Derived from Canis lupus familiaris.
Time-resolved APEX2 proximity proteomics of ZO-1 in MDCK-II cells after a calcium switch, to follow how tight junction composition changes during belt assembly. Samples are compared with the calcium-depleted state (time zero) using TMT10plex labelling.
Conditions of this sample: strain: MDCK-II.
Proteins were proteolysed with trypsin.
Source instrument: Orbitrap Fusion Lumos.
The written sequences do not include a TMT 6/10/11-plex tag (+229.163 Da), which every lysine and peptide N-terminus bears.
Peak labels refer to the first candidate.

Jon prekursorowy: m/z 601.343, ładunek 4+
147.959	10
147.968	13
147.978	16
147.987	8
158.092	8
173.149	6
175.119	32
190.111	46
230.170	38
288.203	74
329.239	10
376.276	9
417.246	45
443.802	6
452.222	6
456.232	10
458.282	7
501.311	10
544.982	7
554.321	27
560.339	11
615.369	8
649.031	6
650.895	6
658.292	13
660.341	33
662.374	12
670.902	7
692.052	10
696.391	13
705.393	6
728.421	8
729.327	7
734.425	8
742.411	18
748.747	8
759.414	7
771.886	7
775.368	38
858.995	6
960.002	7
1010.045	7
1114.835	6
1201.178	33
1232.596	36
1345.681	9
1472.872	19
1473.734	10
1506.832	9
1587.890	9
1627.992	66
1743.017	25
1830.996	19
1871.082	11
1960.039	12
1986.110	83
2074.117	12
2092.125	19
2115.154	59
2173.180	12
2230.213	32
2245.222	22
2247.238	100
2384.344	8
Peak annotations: 175.119 y1 +R | 288.203 y2 +L | 417.246 y3 +E | 742.411 y6 +PLD | 1627.992 y10 | 1743.017 y11 +D | 649.031 y13^3+ +SD | 2074.117 y14 +E | 692.052 y14^3+ | 329.239 b1 +V | 458.282 b2 +E | 660.341 b4 +SD | 775.368 b5 +D | 554.321 b9^3+ | 1871.082 b11 +PL | 1986.110 b12 +D | 2115.154 b13 +E | 158.092 y1-NH3 | 230.170 tag ion
Plausible peptides:
  VESDDGKKNPLDELR [99%]
Mods: only the fixed ones
Chemical formula: C95[13C]12H179N24[15N]3O34
Explained intensity: 48%
Backbone bonds with an ion: 9 of 14
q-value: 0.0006
Order not fixed by the main ion series: S3-D4, G6-N9, P10-L11